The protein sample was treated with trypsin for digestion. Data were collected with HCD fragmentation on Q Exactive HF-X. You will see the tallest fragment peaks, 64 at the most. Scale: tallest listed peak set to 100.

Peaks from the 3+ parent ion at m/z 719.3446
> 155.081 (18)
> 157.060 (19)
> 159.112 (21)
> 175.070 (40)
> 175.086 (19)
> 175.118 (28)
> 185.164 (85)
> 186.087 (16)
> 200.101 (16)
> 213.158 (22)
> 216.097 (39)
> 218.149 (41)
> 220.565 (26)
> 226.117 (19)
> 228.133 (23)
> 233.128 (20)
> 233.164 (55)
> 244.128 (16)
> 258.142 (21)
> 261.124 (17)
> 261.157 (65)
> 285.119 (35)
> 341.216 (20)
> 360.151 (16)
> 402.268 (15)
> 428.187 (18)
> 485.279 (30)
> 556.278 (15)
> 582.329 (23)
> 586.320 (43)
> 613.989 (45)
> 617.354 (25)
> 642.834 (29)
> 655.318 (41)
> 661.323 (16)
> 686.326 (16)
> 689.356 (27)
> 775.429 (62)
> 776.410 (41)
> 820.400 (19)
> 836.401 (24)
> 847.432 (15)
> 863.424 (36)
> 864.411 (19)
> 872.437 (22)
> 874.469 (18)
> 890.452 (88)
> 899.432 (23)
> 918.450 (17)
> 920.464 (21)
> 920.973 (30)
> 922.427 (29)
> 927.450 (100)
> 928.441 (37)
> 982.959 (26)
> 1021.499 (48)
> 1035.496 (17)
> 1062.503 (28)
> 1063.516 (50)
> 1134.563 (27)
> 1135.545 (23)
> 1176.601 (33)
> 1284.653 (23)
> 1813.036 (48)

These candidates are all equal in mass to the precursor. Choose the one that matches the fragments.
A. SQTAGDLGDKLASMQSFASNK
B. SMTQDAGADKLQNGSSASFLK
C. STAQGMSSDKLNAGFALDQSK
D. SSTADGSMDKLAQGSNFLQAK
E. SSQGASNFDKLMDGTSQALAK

Choice E, SSQGASNFDKLMDGTSQALAK. Tally of matched b and y ions: 3 for A, 0 for B, 0 for C, 2 for D and 13 for E.

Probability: 0.99
Assignments:
157.060 b2-H2O
175.070 b2
216.097 internal-GAS
218.149 y2
285.119 b3-H2O
360.151 b4
402.268 y4
617.354 y6
661.323 y19 3+
689.356 y13 2+
775.429 y8
863.424 y16 2+
872.437 y9-H2O
890.452 y9
918.450 y18-H2O 2+
927.450 y18 2+
982.959 y19-NH3 2+
1021.499 y10
1134.563 y11
1135.545 b11